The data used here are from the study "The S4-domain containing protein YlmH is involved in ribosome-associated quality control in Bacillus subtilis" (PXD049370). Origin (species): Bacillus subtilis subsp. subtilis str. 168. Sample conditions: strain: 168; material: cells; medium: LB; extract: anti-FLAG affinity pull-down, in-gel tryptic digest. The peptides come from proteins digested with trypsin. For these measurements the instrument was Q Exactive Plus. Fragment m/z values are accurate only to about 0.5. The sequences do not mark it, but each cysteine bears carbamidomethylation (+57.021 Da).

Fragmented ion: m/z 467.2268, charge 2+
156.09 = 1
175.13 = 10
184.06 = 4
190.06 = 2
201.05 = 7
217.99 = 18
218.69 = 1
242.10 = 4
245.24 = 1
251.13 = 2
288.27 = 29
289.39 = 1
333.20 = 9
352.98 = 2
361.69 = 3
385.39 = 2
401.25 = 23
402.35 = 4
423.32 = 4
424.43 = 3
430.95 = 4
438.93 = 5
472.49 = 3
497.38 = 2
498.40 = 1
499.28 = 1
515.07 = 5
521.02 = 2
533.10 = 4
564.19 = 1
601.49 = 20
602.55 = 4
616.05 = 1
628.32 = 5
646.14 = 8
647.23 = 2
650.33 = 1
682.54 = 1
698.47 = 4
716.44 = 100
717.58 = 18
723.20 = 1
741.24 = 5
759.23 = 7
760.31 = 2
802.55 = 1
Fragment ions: 175.13 y1, 288.27 y2, 401.25 y3, 472.49 y4, 601.49 y5, 716.44 y6, 438.93 y7^2+, 217.99 b2, 333.20 b3, 533.10 b5, 646.14 b6, 759.23 b7, 698.47 y6-H2O, 515.07 b5-H2O, 628.32 b6-H2O, 741.24 b7-H2O, 402.35 y3 M+1, 602.55 y5 M+1, 647.23 b6 M+1, 717.58 y6 M+1, 760.31 b7 M+1
Peptide: GCDEALLR [99%]
Mods: only the fixed ones; Error: +0.5 ppm; Bond coverage: 7 of 7; Order not fixed by the main ion series: none